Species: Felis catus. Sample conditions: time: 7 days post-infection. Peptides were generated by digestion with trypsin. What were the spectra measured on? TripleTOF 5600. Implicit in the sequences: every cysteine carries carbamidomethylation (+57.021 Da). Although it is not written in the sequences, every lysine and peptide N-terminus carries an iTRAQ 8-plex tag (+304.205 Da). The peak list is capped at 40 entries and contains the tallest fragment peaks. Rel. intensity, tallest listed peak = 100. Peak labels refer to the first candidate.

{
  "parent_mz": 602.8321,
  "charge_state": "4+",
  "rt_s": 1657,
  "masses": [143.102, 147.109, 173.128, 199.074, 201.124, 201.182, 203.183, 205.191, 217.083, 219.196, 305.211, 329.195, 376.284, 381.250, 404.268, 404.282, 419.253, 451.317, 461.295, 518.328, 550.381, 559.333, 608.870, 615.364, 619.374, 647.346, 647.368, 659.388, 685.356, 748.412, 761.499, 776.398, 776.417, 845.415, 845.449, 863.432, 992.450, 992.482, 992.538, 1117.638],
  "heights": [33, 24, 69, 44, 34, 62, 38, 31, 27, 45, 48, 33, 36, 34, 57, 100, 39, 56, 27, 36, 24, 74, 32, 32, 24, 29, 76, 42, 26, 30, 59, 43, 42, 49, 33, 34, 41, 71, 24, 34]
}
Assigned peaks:
m/z 173.128: internal VT-CO
m/z 201.124: internal VT
m/z 217.083: internal ES
m/z 305.211: tag ion
m/z 376.284: a1
m/z 381.250: y4²⁺
m/z 404.282: b1
m/z 451.317: y1
m/z 461.295: b2
m/z 518.328: b3
m/z 559.333: y8²⁺
m/z 608.870: y9²⁺
m/z 619.374: a4
m/z 647.368: b4
m/z 659.388: y10²⁺
m/z 748.412: a5
m/z 761.499: y4
m/z 776.417: b5
m/z 845.415: b6-H2O
m/z 863.432: b6
m/z 992.482: b7
Best match: VGGEESEVTVGGLEPGRK, 99%
Modified residues: only the fixed ones; Elemental formula: C89[13C]14H174N28[15N]2O35; Calculated mass: 2407.3168 Da; Backbone bonds with an ion: 12 of 17; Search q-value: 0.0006; Protein match: Tenascin XB (TNXB, A0ABI7YZP1); Observed mass: 2407.299 Da; Stretches of unproven order: G11-E14, P15-R17